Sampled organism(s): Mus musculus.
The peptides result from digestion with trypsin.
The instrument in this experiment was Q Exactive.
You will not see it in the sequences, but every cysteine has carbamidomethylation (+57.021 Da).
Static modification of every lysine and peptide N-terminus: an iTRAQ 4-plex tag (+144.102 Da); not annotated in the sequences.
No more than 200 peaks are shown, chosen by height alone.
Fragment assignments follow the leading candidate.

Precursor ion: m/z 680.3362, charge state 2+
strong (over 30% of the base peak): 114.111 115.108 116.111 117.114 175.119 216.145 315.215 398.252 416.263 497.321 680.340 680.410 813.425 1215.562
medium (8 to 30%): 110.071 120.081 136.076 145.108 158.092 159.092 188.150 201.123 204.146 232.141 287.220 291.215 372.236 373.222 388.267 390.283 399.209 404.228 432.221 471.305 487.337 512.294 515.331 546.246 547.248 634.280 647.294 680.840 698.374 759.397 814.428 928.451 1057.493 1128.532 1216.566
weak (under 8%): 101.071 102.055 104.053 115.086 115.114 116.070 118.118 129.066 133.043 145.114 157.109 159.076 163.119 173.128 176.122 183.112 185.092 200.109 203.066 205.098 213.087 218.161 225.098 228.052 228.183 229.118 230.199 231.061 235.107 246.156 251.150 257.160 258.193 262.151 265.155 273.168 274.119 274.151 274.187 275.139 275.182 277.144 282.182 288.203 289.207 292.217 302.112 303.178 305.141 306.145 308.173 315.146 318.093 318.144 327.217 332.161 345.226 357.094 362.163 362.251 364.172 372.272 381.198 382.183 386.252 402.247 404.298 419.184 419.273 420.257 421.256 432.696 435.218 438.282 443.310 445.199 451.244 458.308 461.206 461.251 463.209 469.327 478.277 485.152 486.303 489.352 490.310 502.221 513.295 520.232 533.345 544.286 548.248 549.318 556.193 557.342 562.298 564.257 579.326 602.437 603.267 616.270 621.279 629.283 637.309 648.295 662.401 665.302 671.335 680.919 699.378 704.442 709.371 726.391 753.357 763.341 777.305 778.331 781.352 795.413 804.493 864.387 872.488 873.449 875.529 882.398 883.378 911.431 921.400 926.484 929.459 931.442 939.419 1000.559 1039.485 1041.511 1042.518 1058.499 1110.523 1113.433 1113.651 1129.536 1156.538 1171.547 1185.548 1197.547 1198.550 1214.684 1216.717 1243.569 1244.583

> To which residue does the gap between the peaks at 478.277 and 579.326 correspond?
For a gap of 101.049, the match is threonine (T), with residue mass 101.048.

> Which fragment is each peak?
y1 175.119, y2 274.187, y4 478.277, y5 579.326, y6 726.391, y7 813.425, y8 928.451, y9 1057.493, y10 1128.532, b1 232.141, b2 303.178, b3 432.221, b4 547.248, b5 634.280, b6 781.352, b7 882.398, b8 939.419, b10 1185.548, y1-H2O 157.109, y1-NH3 158.092, y2-NH3 257.160, y4-NH3 461.251, y5-NH3 562.298, y6-NH3 709.371, y7-H2O 795.413, y8-NH3 911.431, y9-H2O 1039.485, y10-H2O 1110.523, b5-H2O 616.270, b6-H2O 763.341, b7-H2O 864.387, b8-H2O 921.400, a1 204.146, a2 275.182, a3 404.228, a6 753.357, precursor-H2O++ 671.335, precursor++ 680.340, internal FTG 306.145, imm(E) 102.055, imm(F) 120.081, cleaved tag 145.108, tag reporter 114.111, tag reporter 115.108, tag reporter 115.114, tag reporter 116.111, tag reporter 117.114, tag reporter 13C 118.118, y1 13C 176.122, b4 13C 548.248, precursor++ 13C 680.840, y7 13C 814.428, y8 13C 929.459, y9 13C 1058.499, y10 13C 1129.536

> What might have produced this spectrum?
SAEDSFTGFVR (0.99)

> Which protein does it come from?
LLGL scribble cell polarity complex component 2 (Llgl2, Q3TJ91), residues 706 to 716.